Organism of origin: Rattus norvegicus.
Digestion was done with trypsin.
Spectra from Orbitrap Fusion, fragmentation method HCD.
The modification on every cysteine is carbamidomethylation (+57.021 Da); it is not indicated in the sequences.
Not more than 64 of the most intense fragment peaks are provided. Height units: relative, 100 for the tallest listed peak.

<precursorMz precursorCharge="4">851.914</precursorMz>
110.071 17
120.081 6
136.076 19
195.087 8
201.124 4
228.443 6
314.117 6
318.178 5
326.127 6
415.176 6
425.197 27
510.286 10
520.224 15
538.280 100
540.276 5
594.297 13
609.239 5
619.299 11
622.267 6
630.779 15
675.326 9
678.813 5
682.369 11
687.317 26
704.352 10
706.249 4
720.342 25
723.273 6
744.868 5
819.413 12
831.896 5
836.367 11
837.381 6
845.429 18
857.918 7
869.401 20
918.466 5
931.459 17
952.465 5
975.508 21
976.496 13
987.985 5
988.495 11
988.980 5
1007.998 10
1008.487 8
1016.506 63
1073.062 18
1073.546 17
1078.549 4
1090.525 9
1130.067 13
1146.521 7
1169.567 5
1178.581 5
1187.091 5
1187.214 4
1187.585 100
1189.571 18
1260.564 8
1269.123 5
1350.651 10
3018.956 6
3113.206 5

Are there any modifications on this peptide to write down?
Yep: oxidation on M8 and deamidation on N21.

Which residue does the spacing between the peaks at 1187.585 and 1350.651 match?
The difference is 163.066, which corresponds to tyrosine (Y), residue mass 163.063.

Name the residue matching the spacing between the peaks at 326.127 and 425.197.
The step is 99.070; valine (V) has residue mass 99.068 and matches it.

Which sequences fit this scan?
HGMVIPSM(+15.99)YNNLGLFINHYPN(+0.98)GVVTVNCAR
Match probability: 90%

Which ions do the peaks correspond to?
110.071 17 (immonium H)
120.081 6 (immonium F)
136.076 19 (immonium Y)
195.087 8 (b2)
201.124 4 (int(VT))
228.443 6 (?)
314.117 6 (?)
318.178 5 (int(GLF))
326.127 6 (b3)
415.176 6 (?)
425.197 27 (b4)
510.286 10 (a5)
520.224 15 (y4)
538.280 100 (b5)
540.276 5 (?)
594.297 13 (y11++)
609.239 5 (?)
619.299 11 (y5)
622.267 6 (b11-NH3++)
630.779 15 (b11++)
675.326 9 (?)
678.813 5 (b12-NH3++)
682.369 11 (?)
687.317 26 (b12++)
704.352 10 (b7-H2O)
706.249 4 (?)
720.342 25 (y6)
723.273 6 (int(PSM(+15.99)YNN))
744.868 5 (?)
819.413 12 (y7)
831.896 5 (?)
836.367 11 (?)
837.381 6 (b15-NH3++)
845.429 18 (?)
857.918 7 (y15++)
869.401 20 (b8)
918.466 5 (y8)
931.459 17 (y16++)
952.465 5 (?)
975.508 21 (y9)
976.496 13 (?)
987.985 5 (y17++)
988.495 11 (y17++ 13C)
988.980 5 (?)
1007.998 10 (y18-NH3++)
1008.487 8 (?)
1016.506 63 (y18++)
1073.062 18 (y19++)
1073.546 17 (?)
1078.549 4 (?)
1090.525 9 (y10)
1130.067 13 (y20++)
1146.521 7 (b10)
1169.567 5 (y11-H2O)
1178.581 5 (y21-NH3++)
1187.091 5 (y21++)
1187.214 4 (?)
1187.585 100 (y11)
1189.571 18 (?)
1260.564 8 (b11)
1269.123 5 (?)
1350.651 10 (y12)
3018.956 6 (?)
3113.206 5 (?)

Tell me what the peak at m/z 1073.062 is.
Peak at m/z 1073.062, assigned y19++: the last 19 residues (LGLFINHYPNGVVTVNCAR), charge 2+.

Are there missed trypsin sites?
No, none.

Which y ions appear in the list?
y4, y5, y6, y7, y8, y9, y10, y11, y12, y15, y16, y17, y18, y19, y20 and y21.